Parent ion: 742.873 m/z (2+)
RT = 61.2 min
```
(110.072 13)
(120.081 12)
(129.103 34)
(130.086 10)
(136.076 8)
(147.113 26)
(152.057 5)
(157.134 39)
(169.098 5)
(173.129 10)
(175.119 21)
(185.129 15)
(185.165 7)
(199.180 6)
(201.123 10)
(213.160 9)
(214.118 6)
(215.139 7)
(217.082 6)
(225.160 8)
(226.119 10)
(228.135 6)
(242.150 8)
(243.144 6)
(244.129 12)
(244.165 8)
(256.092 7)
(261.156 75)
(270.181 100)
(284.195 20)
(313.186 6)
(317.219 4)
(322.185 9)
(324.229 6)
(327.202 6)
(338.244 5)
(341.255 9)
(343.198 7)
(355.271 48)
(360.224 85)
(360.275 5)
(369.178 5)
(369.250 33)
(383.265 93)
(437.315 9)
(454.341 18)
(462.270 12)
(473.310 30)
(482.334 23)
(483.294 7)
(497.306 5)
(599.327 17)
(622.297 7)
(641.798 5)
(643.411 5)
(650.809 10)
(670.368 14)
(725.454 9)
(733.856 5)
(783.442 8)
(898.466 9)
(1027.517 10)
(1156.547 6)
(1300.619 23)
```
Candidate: AIGSEEDLAHSSIR, 0.70 or AIGTDEDLAHSSIR, 0.30
Different peptides fit this precursor.
Observed mass: 1483.731 Da
Interpreted peaks for the first candidate:
110.072: immonium H
157.134: a2
175.119: y1
185.129: b2
242.150: b3
322.185: int LAH
462.270: y4
599.327: y5
622.297: y11++
641.798: y12-H2O++
650.809: y12++
670.368: y6
733.856: precursor-H2O++
783.442: y7
898.466: y8
1027.517: y9
1156.547: y10
1300.619: y12

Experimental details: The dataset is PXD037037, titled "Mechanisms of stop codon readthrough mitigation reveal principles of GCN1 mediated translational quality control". Species in the dataset: Caenorhabditis elegans and Homo sapiens. The proteins underwent trypsin digestion. MS instrument: Q Exactive HF | fragmentation: HCD.